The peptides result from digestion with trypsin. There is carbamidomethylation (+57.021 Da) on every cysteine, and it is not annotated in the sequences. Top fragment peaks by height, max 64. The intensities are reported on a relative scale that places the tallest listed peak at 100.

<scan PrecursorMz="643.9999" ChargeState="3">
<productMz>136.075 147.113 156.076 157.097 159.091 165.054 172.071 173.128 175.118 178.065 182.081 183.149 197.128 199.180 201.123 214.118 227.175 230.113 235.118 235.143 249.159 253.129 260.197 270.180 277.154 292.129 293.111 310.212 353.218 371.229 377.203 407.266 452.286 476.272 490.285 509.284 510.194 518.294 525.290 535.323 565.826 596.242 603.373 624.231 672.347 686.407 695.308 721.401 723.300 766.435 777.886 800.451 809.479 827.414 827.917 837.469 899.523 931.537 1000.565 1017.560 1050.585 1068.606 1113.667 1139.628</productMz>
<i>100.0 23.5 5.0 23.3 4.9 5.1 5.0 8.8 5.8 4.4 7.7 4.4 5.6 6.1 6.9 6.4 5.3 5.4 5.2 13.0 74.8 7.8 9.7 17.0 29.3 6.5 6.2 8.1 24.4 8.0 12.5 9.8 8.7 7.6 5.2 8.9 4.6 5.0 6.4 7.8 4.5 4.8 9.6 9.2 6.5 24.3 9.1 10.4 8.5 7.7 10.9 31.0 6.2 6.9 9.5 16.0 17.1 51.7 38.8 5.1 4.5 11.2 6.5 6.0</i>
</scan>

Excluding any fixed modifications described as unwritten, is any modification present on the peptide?
Negative.

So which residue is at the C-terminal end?
Lysine, i.e. K.

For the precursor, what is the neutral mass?
A neutral mass of 1928.978 Da follows from (m/z − 1.00728) × 3.

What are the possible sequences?
1) IYVNGDEAHPLWQFLK [almost certain, 99%]

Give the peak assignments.
136.075 is Imm-Y, 249.159 is a2, 931.537 is y7, 277.154 is b2, 147.113 is y1, 1068.606 is y8, 777.886 is y13²⁺, 721.401 is y5, 407.266 is y3, 260.197 is y2, 827.917 is y14²⁺ iso1, 535.323 is y4, 827.414 is y14²⁺, 672.347 is internal PLWQF, 214.118 is internal VN, 1139.628 is y9, 235.118 is internal HP, 518.294 is y4-NH3, 172.071 is internal NG, 159.091 is Imm-W

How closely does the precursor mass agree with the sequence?
Taking 644.0001 as the calculated m/z, the error equals -0.3 ppm.